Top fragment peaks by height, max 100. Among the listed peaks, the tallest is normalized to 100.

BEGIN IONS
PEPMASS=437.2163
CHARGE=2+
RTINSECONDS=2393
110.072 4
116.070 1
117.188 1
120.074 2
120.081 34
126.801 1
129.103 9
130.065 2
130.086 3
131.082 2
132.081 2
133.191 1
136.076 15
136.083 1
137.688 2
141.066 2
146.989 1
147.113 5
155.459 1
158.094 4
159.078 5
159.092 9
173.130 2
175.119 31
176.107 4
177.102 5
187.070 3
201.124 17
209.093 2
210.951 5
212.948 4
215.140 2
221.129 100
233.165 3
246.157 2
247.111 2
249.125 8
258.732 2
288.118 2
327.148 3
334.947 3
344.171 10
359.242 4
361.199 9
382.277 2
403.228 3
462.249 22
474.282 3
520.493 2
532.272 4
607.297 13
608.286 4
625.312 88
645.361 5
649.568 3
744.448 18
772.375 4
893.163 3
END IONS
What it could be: {"TFYTWR": "99%"}
Theoretical neutral mass: 872.4181 Da
Precursor mass error: -0.0 ppm
Explained intensity: 70%
Source protein: Phosphatidylinositol N-acetylglucosaminyltransferase subunit A (PIGA, P37287)
Position in protein: 383-388
Protein's organism: Homo sapiens
Observed mass: 872.418 Da
Peak identities: 120.081 = imm(F) | 136.076 = imm(Y) | 158.094 = y1-NH3 | 159.092 = imm(W) | 175.119 = y1 | 221.129 = a2 | 249.125 = b2 | 344.171 = y2-NH3 | 361.199 = y2 | 462.249 = y3 | 607.297 = y4-H2O | 608.286 = y4-NH3 | 625.312 = y4 | 772.375 = y5

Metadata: Taxonomy: Homo sapiens. Protein cleavage by trypsin. How were the ions fragmented? By HCD.